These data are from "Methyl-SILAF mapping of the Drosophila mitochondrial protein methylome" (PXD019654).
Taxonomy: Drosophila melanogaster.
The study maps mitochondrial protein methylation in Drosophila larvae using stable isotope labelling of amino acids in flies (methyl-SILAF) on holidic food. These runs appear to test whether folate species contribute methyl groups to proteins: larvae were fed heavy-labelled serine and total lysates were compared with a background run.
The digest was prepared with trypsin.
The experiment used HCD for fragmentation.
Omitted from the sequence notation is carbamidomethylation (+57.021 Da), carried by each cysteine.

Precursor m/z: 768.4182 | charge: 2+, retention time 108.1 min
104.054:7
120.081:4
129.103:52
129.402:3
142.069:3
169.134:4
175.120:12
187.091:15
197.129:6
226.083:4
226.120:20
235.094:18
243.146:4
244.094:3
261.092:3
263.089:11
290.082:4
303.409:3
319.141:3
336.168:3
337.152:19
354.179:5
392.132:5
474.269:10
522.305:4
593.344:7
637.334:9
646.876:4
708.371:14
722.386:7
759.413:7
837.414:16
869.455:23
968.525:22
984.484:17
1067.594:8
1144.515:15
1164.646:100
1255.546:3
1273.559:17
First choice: ENKPVVFEALAYR (near certain, 99%)
Calculated monoisotopic mass: 1534.8144 Da | Explained intensity: 45% | Bond coverage: 9 of 12 | Organism: Drosophila melanogaster | Residues whose order the peaks leave open: E1-N2, L10-Y12
Labelled peaks:
104.054:7 [?]
120.081:4 [imm F]
129.103:52 [?]
129.402:3 [?]
142.069:3 [?]
169.134:4 [internal PV-28]
175.120:12 [y1]
187.091:15 [?]
197.129:6 [internal PV]
226.083:4 [b2-18]
226.120:20 [?]
235.094:18 [?]
243.146:4 [internal NK]
244.094:3 [b2]
261.092:3 [?]
263.089:11 [?]
290.082:4 [?]
303.409:3 [?]
319.141:3 [?]
336.168:3 [?]
337.152:19 [?]
354.179:5 [b3-18]
392.132:5 [?]
474.269:10 [?]
522.305:4 [y4]
593.344:7 [y5]
637.334:9 [?]
646.876:4 [y11^2]
708.371:14 [?]
722.386:7 [y6]
759.413:7 [prec-18^2]
837.414:16 [?]
869.455:23 [y7]
968.525:22 [y8]
984.484:17 [?]
1067.594:8 [y9]
1144.515:15 [?]
1164.646:100 [y10]
1255.546:3 [?]
1273.559:17 [?]
Likely co-fragmented peptide: MMECFEAYGLER [z=2] - 263.089 -> b2; 392.132 -> b3; 474.269 -> y4; 637.334 -> y5; 708.371 -> y6; 837.414 -> y7; 984.484 -> y8; 1144.515 -> y9; 1273.559 -> y10